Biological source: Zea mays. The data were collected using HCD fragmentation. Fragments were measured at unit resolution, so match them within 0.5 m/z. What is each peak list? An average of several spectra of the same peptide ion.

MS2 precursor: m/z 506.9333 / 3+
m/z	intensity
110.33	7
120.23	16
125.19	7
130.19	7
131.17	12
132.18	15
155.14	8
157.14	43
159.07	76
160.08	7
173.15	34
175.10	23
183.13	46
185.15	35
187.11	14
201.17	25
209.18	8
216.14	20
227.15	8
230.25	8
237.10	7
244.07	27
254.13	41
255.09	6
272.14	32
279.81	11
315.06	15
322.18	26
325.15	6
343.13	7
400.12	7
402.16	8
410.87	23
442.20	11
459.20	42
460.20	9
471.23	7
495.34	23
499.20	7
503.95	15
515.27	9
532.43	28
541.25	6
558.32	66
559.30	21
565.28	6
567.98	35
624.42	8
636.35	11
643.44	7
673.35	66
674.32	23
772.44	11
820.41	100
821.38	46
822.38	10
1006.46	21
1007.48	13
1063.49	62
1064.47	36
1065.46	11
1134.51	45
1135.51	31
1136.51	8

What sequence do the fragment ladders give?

Since the precursor at m/z 506.9333 has charge 3+, its neutral mass is 1517.778 Da.

y ladder as read from the C-terminus, with water plus a proton (19.018) as the base:
y1 175.10: +156.08 = R
y2 322.18: +147.08 = F
y3 459.20: +137.02 = H
y4 558.32: +99.12 = V
y5 673.35: +115.03 = D
y6 820.41: +147.06 = F
y7 1006.46: +186.05 = W
y8 1063.49: +57.03 = G
y9 1134.51: +71.02 = A
Interval from the last y ion to the full peptide (MH+): 384.28 = a gap (residues unknown)

We read the b series from the N-terminus, starting from a proton (1.007):
b2 201.17: +200.16 = a gap (could be A + E, or C + P, or L/I + S, or T + V, in either order)
b3 272.14: +70.97 = A

Across the two ladders, b 272.14 to the complement of y 1134.51: 113.14 = L/I

Partial sequence: {200.16}ALAGWFDVHFR. Each L may be isoleucine.

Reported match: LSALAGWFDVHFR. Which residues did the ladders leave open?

200.16: LS, 200.116 by calculation
Calculated mass 1517.778 Da; observed 1517.778 Da.

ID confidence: 99%
Peak identities: 175.10 [y1] | 322.18 [y2] | 459.20 [y3] | 230.25 [y3++] | 558.32 [y4] | 279.81 [y4++] | 673.35 [y5] | 820.41 [y6] | 410.87 [y6++] | 1006.46 [y7] | 503.95 [y7++] | 1063.49 [y8] | 532.43 [y8++] | 1134.51 [y9] | 567.98 [y9++] | 624.42 [y10++] | 201.17 [b2] | 272.14 [b3] | 157.14 [y1-H2O] | 442.20 [y3-NH3] | 541.25 [y4-NH3] | 183.13 [b2-H2O] | 254.13 [b3-H2O] | 173.15 [a2] | 244.07 [a3] | 402.16 [y6-NH3++ or y6-H2O++] | 159.07 [imm(W)] | 460.20 [y3 13C] | 559.30 [y4 13C] | 674.32 [y5 13C] | 821.38 [y6 13C] | 1007.48 [y7 13C] | 1064.47 [y8 13C] | 1135.51 [y9 13C]